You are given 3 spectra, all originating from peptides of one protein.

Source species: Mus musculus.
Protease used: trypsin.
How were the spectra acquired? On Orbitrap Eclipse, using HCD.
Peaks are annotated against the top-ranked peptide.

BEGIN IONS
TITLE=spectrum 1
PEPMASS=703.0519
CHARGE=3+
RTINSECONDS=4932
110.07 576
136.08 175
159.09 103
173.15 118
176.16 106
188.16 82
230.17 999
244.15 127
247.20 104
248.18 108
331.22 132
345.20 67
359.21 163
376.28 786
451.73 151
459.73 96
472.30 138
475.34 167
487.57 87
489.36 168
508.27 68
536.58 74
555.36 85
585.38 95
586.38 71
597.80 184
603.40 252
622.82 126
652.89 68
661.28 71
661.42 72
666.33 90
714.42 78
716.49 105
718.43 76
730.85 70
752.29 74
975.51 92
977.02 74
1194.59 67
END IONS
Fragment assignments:
m/z 376.28: y1 +K[+229.1629]
m/z 475.34: y2 +V
m/z 661.42: y3 +W
m/z 331.22: y3^2
m/z 359.21: b1 +[+229.1629]-E
m/z 472.30: b2 +L
m/z 585.38: b3 +I
m/z 714.42: b4 +E
m/z 622.82: b9^2
m/z 159.09: immonium W
m/z 230.17: intact tag
Leading candidate: [+229.1629]-ELIEGSRDDTTWVK[+229.1629], 99%

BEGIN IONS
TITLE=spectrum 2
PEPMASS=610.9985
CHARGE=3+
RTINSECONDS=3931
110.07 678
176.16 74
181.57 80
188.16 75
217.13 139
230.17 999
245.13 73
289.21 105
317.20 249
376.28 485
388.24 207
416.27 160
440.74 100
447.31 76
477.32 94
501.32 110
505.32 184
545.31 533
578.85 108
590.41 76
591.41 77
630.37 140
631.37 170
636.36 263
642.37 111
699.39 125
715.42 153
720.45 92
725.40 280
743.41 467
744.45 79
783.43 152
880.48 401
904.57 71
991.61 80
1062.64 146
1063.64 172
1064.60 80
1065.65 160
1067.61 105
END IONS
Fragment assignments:
m/z 376.28: y1 +K[+229.1629]
m/z 505.32: y2 +E
m/z 636.36: y3 +M
m/z 783.43: y4 +F
m/z 317.20: b1 +[+229.1629]-S
m/z 416.27: b2 +V
m/z 545.31: b3 +E
m/z 642.37: b4 +P
m/z 743.41: b5 +T
m/z 880.48: b6 +H
m/z 440.74: b6^2
m/z 725.40: b5-H2O
m/z 289.21: a1
m/z 715.42: a5
m/z 217.13: int(PF-CO)
m/z 245.13: int(PF)
m/z 110.07: immonium H
m/z 230.17: intact tag
Leading candidate: [+229.1629]-SVEPTHAPFMEK[+229.1629], 99%

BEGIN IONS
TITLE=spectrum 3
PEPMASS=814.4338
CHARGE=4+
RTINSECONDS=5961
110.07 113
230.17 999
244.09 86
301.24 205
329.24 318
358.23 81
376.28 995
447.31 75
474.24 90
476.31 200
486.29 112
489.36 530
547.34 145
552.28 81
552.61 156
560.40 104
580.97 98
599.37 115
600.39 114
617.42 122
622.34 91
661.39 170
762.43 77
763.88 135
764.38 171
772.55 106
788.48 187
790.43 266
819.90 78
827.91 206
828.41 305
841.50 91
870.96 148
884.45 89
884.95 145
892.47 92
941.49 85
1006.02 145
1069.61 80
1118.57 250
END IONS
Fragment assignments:
m/z 376.28: y1 +K[+229.1629]
m/z 489.36: y2 +L
m/z 617.42: y3 +Q
m/z 788.48: y5 +GN
m/z 329.24: b1 +[+229.1629]-V
m/z 476.31: b2 +F
m/z 547.34: b3 +A
m/z 661.39: b4 +N
m/z 790.43: b5 +E
m/z 1118.57: b8 +VND
m/z 763.88: b11^2 +HRD
m/z 827.91: b12^2 +Q
m/z 552.28: b12^3
m/z 884.45: b13^2 +I
m/z 600.39: y3-NH3
m/z 301.24: a1
m/z 762.43: a5
m/z 244.09: int(NE)
m/z 110.07: immonium H
m/z 230.17: intact tag
m/z 552.61: b12^3+i
m/z 764.38: b11^2+i
m/z 828.41: b12^2+i
m/z 884.95: b13^2+i
Leading candidate: [+229.1629]-VFANEVNDHRDQIIELDQTGNQLK[+229.1629], 99%

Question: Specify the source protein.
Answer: Microtubule-actin cross-linking factor 1, isoforms 6/7 (Macf1, Q69ZZ9).